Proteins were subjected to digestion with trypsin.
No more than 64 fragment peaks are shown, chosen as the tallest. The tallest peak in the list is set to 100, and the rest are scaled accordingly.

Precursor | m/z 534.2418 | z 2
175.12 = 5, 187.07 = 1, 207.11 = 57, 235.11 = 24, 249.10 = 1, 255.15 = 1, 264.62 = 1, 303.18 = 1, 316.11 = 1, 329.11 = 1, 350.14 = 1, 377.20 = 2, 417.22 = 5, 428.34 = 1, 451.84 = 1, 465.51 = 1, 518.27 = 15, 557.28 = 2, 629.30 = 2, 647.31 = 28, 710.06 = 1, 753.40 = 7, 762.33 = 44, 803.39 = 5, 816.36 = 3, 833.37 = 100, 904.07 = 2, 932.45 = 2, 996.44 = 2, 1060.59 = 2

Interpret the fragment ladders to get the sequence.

At charge 2+, a precursor m/z of 534.2418 gives a neutral mass of 1066.469 Da.

y series from the C-terminal end, starting value H2O + H+ (19.018):
y1 175.12: +156.10 = R
y2 303.18: +128.06 = Q
y3 417.22: +114.04 = N
y4 518.27: +101.05 = T
y5 647.31: +129.04 = E
y6 762.33: +115.02 = D
y7 833.37: +71.04 = A
y8 996.44: +163.07 = Y
Subtract the last y ion from the whole peptide (MH+): 71.04 = A

Spectrum assigned to AYADETNQR (calc. 1066.468 Da).

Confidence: 0.99
Annotation: [(833.37, "y(7)"), (207.11, "a(2)"), (762.33, "y(6)"), (647.31, "y(5)"), (235.11, "b(2)"), (518.27, "y(4)"), (175.12, "y(1)"), (417.22, "y(3)"), (629.30, "y(5)-H2O"), (996.44, "y(8)"), (350.14, "internal YAD"), (187.07, "internal AD"), (303.18, "y(2)"), (316.11, "internal ADE")]